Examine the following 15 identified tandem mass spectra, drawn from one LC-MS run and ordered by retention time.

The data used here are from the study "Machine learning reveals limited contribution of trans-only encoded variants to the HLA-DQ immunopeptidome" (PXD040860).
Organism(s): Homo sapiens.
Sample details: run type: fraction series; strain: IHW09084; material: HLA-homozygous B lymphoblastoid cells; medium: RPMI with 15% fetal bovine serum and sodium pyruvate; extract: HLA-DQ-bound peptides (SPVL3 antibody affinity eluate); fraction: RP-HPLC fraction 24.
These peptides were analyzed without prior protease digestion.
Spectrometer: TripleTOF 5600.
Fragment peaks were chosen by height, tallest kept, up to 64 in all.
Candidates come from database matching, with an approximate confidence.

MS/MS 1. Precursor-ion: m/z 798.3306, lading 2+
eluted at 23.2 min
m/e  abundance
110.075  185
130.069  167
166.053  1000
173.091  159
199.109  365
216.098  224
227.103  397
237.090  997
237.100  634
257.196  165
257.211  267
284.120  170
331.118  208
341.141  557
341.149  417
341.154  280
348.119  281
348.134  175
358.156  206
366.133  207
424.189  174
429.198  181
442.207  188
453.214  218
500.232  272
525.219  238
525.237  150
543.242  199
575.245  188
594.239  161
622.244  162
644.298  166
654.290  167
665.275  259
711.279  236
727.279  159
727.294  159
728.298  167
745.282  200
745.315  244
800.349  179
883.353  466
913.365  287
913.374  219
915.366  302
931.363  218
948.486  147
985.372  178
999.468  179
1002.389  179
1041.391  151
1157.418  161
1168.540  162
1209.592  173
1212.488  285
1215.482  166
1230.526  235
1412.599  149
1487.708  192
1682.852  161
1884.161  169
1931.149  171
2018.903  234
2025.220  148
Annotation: 166.053 = y1 +M(+15.99), 237.090 = y2 +A, 366.133 = y3 +E, 594.239 = y5 +DI, 665.275 = y6 +A, 1230.526 = b11, 173.091 = y2-CH4SO, 348.119 = y3-H2O, 727.294 = b7-H2O, 913.365 = b8-H2O, 1412.599 = b13-H2O, 429.198 = int ADIE, 543.242 = int PENTT
Likeliest peptide: SDPENTTWADIEAM(+15.99)
Assignment confidence: fairly confident
Mods: oxidation on M14; Molecular formula: C66H98N16O28S; Calculated mass: 1594.6457 Da; Matched intensity: 27%; Cleavages seen: 5 of 13

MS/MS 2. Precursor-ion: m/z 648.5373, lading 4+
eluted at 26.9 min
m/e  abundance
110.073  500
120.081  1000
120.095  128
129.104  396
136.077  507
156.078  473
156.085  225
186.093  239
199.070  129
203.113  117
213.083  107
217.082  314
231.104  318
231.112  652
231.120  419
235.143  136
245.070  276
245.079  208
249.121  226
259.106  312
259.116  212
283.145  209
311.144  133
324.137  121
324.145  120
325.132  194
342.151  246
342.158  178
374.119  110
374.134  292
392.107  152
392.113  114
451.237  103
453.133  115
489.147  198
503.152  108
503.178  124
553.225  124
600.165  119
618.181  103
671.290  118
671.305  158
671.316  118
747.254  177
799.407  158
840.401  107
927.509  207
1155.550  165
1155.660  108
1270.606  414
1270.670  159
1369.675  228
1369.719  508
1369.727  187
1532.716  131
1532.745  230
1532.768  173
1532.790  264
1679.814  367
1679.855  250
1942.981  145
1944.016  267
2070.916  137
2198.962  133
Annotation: 156.078 = y1 +H, 342.158 = y2 +W, 671.316 = y5 +ETV, 799.407 = y6 +K, 927.509 = y7 +K, 1369.719 = y11, 1532.768 = y12 +Y, 1679.855 = y13 +F, 324.145 = y2-H2O, 259.106 = b2-H2O, 374.134 = b3-H2O, 503.178 = b4-H2O, 747.254 = b6-H2O, 249.121 = a2, 374.119 = int EDE, 392.113 = int DEM(+15.99), 489.147 = int DEDE, 110.073 = imm H, 120.081 = imm F, 136.077 = imm Y
Likeliest peptide: EFDEDEM(+15.99)FYVDLDKKETVWH
Assignment confidence: fairly confident
Mods: oxidation on M7; Molecular formula: C117H163N25O40S; Calculated mass: 2590.1210 Da; Matched intensity: 39%; Cleavages seen: 8 of 19

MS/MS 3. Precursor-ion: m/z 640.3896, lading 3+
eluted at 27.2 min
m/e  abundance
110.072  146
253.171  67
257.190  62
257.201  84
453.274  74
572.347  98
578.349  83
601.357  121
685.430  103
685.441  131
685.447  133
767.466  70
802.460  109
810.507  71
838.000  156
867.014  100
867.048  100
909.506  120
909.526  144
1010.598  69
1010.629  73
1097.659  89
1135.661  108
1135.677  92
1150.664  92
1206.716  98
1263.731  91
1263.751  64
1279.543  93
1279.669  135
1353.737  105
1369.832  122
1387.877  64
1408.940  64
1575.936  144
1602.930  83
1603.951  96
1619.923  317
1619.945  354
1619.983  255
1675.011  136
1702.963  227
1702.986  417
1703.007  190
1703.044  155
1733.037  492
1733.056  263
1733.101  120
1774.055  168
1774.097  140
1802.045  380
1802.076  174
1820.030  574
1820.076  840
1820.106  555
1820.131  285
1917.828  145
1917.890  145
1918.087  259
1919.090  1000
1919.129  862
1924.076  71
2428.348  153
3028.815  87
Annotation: 572.347 = y5, 685.441 = y6 +L, 909.526 = y8 +SH, 1150.664 = y10 +LQ, 1263.751 = y11 +L, 1619.983 = y14 +SLR, 1733.056 = y15 +L, 867.014 = y15²⁺, 1820.076 = y16 +S, 1010.629 = b9, 1097.659 = b10 +S, 1703.007 = b15, 1802.076 = b16 +V, 1602.930 = y14-NH3, 1675.011 = a15, 110.072 = imm H
Likeliest peptide: VSLSLRLLQSHLRAQVV
Assignment confidence: confident
Mods: none; Molecular formula: C85H151N27O23; Calculated mass: 1918.1476 Da; Matched intensity: 23%; Cleavages seen: 11 of 16

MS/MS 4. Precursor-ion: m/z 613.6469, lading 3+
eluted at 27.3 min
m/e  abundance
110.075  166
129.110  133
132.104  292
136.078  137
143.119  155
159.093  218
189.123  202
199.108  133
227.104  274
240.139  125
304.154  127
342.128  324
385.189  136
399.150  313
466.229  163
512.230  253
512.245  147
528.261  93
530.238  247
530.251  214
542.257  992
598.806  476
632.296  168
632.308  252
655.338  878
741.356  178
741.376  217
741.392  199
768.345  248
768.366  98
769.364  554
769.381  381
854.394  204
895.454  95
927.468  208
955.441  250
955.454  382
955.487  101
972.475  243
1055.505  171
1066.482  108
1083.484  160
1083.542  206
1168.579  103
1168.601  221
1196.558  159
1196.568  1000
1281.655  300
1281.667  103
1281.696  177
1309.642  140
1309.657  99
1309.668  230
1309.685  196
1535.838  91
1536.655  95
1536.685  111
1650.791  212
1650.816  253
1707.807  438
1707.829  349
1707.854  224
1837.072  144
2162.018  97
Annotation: 132.104 = y1 +I, 189.123 = y2 +G, 304.154 = y3 +D, 530.251 = y5 +PE, 768.366 = y13²⁺, 632.308 = b5, 769.381 = b6 +H, 385.189 = b6²⁺, 955.454 = b7 +W, 542.257 = b8²⁺ +Q, 598.806 = b9²⁺ +L, 1309.685 = b10 +L, 655.338 = b10²⁺, 1650.791 = b13 +PED, 1707.829 = b14 +G, 512.230 = y5-H2O, 1066.482 = b8-NH3, 741.376 = a6, 342.128 = int PED, 399.150 = int PEDG, 159.093 = imm W
Likeliest peptide: FREAQHWQLLPEDGI
Assignment confidence: confident
Mods: none; Molecular formula: C84H123N23O24; Calculated mass: 1837.9111 Da; Matched intensity: 43%; Cleavages seen: 10 of 14

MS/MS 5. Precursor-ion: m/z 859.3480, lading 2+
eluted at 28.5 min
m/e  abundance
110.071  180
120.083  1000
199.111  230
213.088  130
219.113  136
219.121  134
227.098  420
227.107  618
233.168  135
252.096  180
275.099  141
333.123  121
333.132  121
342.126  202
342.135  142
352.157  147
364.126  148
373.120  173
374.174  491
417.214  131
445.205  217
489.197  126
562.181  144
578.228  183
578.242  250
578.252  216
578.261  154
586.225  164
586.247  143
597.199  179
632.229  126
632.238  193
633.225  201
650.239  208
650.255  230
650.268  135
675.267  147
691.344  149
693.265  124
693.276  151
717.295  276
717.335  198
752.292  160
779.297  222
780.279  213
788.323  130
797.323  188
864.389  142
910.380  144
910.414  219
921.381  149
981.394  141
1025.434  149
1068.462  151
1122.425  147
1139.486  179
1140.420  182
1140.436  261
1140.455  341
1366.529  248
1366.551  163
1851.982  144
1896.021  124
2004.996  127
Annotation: 352.157 = y3 +FAD, 578.242 = y5 +PE, 693.276 = y6 +D, 921.381 = y8 +LD, 1068.462 = y9 +F, 1139.486 = y10 +A, 650.239 = b6, 797.323 = b7 +F, 910.414 = b8 +L, 1025.434 = b9 +D, 1140.455 = b10 +D, 1366.551 = b12 +PE, 675.267 = y6-H2O, 562.181 = b5-NH3, 586.247 = b6-CH4SO, 632.238 = b6-H2O, 633.225 = b6-NH3, 779.297 = b7-H2O, 780.279 = b7-NH3, 1122.425 = b10-H2O, 333.123 = int M(+15.99)NA, 374.174 = int PEF, 489.197 = int DPEF, 120.083 = imm F
Likeliest peptide: TSEM(+15.99)NAFLDDPEFAD
Assignment confidence: confident
Mods: oxidation on M4; Molecular formula: C73H104N16O30S; Calculated mass: 1716.6825 Da; Matched intensity: 42%; Cleavages seen: 7 of 14

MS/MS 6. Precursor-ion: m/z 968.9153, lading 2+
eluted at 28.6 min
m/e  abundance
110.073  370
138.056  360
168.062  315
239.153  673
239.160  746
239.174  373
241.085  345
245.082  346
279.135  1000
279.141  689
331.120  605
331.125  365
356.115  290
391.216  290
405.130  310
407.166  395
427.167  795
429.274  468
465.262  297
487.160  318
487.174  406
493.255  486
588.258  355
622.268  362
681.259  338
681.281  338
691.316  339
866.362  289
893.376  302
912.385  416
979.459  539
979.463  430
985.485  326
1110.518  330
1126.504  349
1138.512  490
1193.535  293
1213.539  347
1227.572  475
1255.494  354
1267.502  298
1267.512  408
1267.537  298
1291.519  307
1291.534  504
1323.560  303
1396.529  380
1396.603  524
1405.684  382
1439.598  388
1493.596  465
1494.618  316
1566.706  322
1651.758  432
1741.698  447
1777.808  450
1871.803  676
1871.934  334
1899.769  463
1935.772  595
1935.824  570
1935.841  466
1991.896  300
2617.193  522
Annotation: 279.135 = y2 +M(+15.99)L, 912.385 = y7, 1291.534 = y11, 1138.512 = b11, 1267.537 = b12 +E, 1396.603 = b13 +E, 1493.596 = b14-H2O, 1494.618 = b14-NH3, 110.073 = imm H
Likeliest peptide: SDSQDLGQHGLEEDFM(+15.99)L
Assignment confidence: fairly confident
Mods: oxidation on M16; Molecular formula: C80H121N21O33S; Calculated mass: 1935.8156 Da; Matched intensity: 16%; Cleavages seen: 6 of 16

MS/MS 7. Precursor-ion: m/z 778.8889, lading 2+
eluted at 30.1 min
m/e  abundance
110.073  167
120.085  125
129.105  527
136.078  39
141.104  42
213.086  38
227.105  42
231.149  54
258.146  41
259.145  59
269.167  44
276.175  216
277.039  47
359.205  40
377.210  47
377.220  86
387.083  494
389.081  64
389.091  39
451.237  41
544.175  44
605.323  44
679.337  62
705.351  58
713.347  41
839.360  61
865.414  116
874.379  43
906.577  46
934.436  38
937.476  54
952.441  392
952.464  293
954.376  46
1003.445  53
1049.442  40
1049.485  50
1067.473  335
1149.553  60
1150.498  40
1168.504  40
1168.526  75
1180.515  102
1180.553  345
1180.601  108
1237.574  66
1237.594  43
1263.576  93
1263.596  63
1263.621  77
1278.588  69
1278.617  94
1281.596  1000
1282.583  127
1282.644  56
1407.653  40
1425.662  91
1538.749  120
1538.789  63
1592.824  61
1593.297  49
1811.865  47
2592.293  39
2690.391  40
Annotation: 679.337 = y5, 865.414 = y6 +W, 952.441 = y7 +S, 1067.473 = y8 +D, 1180.553 = y9 +L, 1281.596 = y10 +T, 705.351 = y11²⁺ +K, 276.175 = b2 +FK, 377.220 = b3 +T, 605.323 = b5 +LD, 1149.553 = b9, 1278.617 = b10 +E, 1425.662 = b11 +F, 713.347 = b11²⁺, 934.436 = y7-H2O, 1049.485 = y8-H2O, 1263.596 = y10-H2O, 259.145 = b2-NH3, 359.205 = b3-H2O, 1407.653 = b11-H2O
Likeliest peptide: FKTLDSWRDEFL
Assignment confidence: confident
Mods: none; Molecular formula: C73H105N17O21; Calculated mass: 1555.7671 Da; Matched intensity: 46%; Cleavages seen: 10 of 11

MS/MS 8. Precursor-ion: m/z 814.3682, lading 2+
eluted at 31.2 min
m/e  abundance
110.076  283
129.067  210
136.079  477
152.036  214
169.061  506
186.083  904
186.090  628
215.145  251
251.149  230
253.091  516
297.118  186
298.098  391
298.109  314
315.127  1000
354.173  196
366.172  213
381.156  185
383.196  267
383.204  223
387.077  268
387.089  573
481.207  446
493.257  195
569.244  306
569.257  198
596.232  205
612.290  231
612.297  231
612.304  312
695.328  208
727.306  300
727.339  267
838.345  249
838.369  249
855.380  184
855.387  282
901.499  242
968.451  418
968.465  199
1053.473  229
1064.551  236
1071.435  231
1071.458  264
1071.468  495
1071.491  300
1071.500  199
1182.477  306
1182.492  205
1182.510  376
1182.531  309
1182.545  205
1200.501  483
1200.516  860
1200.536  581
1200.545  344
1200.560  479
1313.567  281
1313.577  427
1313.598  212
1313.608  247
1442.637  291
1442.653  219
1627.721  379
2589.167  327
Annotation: 612.297 = y5, 727.339 = y6 +D, 855.387 = y7 +Q, 968.465 = y8 +L, 1071.468 = y9 +C, 1200.516 = y10 +E, 1313.608 = y11 +L, 1442.653 = y12 +E, 186.090 = b2 +GQ, 315.127 = b3 +E, 838.369 = y7-NH3, 1053.473 = y9-H2O, 1182.510 = y10-H2O, 169.061 = b2-NH3, 297.118 = b3-H2O, 298.098 = b3-NH3, 1627.721 = precursor, 481.207 = int DHLD
Likeliest peptide: GQELECLQDHLDDL
Assignment confidence: confident
Mods: none; Molecular formula: C67H106N18O27S; Calculated mass: 1626.7196 Da; Matched intensity: 34%; Cleavages seen: 8 of 13

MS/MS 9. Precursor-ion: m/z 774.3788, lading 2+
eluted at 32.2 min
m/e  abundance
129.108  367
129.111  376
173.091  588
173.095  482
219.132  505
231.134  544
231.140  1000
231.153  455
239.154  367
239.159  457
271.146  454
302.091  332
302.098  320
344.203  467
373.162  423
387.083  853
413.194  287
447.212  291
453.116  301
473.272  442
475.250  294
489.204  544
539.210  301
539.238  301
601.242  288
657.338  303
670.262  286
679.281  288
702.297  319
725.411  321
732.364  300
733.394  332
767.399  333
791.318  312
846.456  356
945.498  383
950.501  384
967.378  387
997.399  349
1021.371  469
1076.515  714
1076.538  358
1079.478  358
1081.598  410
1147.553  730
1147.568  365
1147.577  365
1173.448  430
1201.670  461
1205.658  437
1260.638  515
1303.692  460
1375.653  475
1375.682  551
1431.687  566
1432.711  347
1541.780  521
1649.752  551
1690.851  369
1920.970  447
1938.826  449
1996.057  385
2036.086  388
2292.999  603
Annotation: 173.091 = y2 +GP, 702.297 = y7, 733.394 = b6, 846.456 = b7 +I, 1076.515 = b9 +DD, 1147.568 = b10 +A, 1260.638 = b11 +L, 1375.682 = b12 +D, 1432.711 = b13 +G
Likeliest peptide: KEFNTLIDDALDGP
Assignment confidence: fairly confident
Mods: none; Molecular formula: C68H106N16O25; Calculated mass: 1546.7515 Da; Matched intensity: 15%; Cleavages seen: 7 of 13

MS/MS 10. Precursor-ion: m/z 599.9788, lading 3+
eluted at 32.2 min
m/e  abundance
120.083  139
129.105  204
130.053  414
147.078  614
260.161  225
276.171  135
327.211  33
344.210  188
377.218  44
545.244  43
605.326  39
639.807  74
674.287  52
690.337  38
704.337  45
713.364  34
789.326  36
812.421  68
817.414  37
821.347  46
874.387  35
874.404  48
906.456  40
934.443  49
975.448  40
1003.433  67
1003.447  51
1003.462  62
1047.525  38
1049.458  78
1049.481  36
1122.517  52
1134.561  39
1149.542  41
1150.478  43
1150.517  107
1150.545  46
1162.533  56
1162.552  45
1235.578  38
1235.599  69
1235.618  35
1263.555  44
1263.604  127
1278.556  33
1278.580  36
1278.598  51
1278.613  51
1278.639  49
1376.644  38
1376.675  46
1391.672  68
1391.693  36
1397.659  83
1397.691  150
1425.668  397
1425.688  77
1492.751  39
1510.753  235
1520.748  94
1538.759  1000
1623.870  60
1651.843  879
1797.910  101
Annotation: 147.078 = y1 +Q, 260.161 = y2 +I, 276.171 = b2 +FK, 377.218 = b3 +T, 605.326 = b5 +LD, 1278.613 = b10, 639.807 = b10²⁺, 1425.688 = b11 +F, 1538.759 = b12 +L, 1651.843 = b13 +I, 704.337 = b11-H2O²⁺, 1520.748 = b12-H2O, 817.414 = b13-H2O²⁺, 1397.691 = a11, 1797.910 = precursor, 545.244 = int DSWR, 120.083 = imm F
Likeliest peptide: FKTLDSWRDEFLIQ
Assignment confidence: confident
Mods: none; Molecular formula: C84H124N20O24; Calculated mass: 1796.9097 Da; Matched intensity: 51%; Cleavages seen: 7 of 13

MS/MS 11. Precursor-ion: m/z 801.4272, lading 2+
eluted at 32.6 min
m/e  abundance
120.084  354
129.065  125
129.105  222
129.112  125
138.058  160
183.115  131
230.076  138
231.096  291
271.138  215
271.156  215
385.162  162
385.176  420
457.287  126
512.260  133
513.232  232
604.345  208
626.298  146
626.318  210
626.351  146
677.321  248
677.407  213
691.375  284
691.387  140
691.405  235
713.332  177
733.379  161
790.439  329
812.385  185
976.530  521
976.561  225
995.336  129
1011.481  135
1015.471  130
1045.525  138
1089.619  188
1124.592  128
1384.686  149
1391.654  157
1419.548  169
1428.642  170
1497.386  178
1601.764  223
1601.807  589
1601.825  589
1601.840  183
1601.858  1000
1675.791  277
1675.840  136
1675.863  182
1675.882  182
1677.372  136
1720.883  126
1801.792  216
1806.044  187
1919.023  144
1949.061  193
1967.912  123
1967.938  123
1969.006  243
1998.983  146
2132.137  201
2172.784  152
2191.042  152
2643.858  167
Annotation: 457.287 = y4, 604.345 = y5 +F, 691.387 = y6 +S, 976.530 = y8 +WV, 1089.619 = y9 +L, 385.176 = b4, 513.232 = b5 +Q, 626.318 = b6 +L, 812.385 = b7 +W, 1601.840 = precursor, 129.112 = imm R
Likeliest peptide: (-17.03)-QSSVQLWVSFGRKP
Assignment confidence: confident
Mods: cyclisation to pyroglutamate on the N-terminus; Molecular formula: C74H112N20O20; Calculated mass: 1600.8362 Da; Matched intensity: 18%; Cleavages seen: 7 of 13

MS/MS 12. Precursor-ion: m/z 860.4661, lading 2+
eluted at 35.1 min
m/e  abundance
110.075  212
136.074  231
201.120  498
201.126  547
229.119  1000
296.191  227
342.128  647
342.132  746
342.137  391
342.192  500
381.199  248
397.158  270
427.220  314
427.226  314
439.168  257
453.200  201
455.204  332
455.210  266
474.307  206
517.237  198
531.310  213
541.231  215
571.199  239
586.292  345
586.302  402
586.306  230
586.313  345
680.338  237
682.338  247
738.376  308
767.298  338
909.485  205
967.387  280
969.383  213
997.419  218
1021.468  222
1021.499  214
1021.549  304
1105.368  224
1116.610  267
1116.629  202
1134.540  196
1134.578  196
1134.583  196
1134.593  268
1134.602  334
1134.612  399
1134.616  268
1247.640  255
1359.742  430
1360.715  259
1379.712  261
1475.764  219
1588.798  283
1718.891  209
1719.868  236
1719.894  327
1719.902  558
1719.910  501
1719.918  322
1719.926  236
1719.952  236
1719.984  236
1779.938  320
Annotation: 586.306 = y5, 229.119 = b2 +EV, 1021.549 = b8, 1134.616 = b9 +I, 1360.715 = b11 +PE, 1475.764 = b12 +D, 738.376 = b12²⁺, 1247.640 = y10-H2O, 1116.629 = b9-H2O, 201.126 = a2, 1719.926 = precursor
Likeliest peptide: EVILWDHKIPEDIL
Assignment confidence: fairly confident
Mods: none; Molecular formula: C81H126N18O23; Calculated mass: 1718.9243 Da; Matched intensity: 19%; Cleavages seen: 5 of 13

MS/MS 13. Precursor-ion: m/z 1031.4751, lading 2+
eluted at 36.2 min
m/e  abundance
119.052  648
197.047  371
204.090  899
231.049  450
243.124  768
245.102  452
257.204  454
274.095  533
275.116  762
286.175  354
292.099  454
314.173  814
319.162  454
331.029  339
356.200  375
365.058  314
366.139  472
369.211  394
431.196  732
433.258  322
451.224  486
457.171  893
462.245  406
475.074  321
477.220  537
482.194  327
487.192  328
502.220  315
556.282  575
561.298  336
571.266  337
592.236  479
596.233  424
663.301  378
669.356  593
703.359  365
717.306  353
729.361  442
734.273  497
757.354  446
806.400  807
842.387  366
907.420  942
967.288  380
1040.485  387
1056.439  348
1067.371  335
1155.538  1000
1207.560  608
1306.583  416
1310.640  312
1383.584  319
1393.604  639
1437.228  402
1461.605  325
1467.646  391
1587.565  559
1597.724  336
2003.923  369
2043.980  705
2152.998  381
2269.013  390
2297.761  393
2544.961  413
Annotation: 319.162 = y3 +KGD, 663.301 = y7, 907.420 = y9 +PF, 1393.604 = y13, 314.173 = b3 +(+42.01)-SAI, 556.282 = b5 +QN, 669.356 = b6 +L, 806.400 = b7 +H, 1155.538 = b10 +SFD, 286.175 = a3, 431.196 = int DPFA, 487.192 = int HSFD
Likeliest peptide: (+42.01)-SAIQNLHSFDPFADASKGD
Assignment confidence: fairly confident
Mods: acetylation on the N-terminus; Molecular formula: C90H132N24O32; Calculated mass: 2060.9439 Da; Matched intensity: 25%; Cleavages seen: 7 of 18

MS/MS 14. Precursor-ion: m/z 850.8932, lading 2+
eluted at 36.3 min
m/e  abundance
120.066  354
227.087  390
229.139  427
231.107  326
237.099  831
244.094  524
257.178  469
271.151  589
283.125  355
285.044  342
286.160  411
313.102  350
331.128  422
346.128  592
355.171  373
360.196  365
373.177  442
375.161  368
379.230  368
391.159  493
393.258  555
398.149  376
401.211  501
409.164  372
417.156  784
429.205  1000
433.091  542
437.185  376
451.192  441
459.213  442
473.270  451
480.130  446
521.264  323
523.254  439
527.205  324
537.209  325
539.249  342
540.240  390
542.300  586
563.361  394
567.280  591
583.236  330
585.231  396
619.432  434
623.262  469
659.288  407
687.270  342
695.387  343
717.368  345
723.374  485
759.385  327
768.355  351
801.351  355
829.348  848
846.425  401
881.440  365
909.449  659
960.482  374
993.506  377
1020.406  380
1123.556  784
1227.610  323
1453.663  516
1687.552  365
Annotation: 120.066 = y1 +T, 360.196 = b3 +YPV, 473.270 = b4 +I, 723.374 = b6 +SY, 909.449 = b7 +W, 1123.556 = b9 +VD, 1453.663 = b12 +SQD, 346.128 = y3-NH3, 542.300 = b5-H2O
Likeliest peptide: YPVISYWVDSQDQT
Assignment confidence: confident
Mods: none; Molecular formula: C78H109N17O26; Calculated mass: 1699.7730 Da; Matched intensity: 17%; Cleavages seen: 7 of 13

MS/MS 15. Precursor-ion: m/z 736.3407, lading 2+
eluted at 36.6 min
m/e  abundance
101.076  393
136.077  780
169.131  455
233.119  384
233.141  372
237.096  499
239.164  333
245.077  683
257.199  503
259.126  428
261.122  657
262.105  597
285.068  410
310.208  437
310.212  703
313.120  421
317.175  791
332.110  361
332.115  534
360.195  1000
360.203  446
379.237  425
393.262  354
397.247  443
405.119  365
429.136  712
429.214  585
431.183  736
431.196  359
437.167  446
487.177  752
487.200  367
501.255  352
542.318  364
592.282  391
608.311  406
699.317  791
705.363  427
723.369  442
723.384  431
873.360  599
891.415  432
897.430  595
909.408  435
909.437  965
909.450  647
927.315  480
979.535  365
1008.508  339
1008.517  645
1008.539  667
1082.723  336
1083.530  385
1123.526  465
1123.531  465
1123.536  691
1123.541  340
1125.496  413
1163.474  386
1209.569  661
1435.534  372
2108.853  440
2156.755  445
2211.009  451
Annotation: 262.105 = y2 +QD, 261.122 = b2 +YP, 360.195 = b3 +V, 723.369 = b6 +ISY, 909.450 = b7 +W, 1008.517 = b8 +V, 1123.541 = b9 +D, 245.077 = y2-NH3, 332.110 = y3-NH3, 705.363 = b6-H2O, 310.212 = int PVI, 397.247 = int PVIS, 136.077 = imm Y
Likeliest peptide: YPVISYWVDSQD
Assignment confidence: confident
Mods: none; Molecular formula: C69H94N14O22; Calculated mass: 1470.6667 Da; Matched intensity: 24%; Cleavages seen: 7 of 11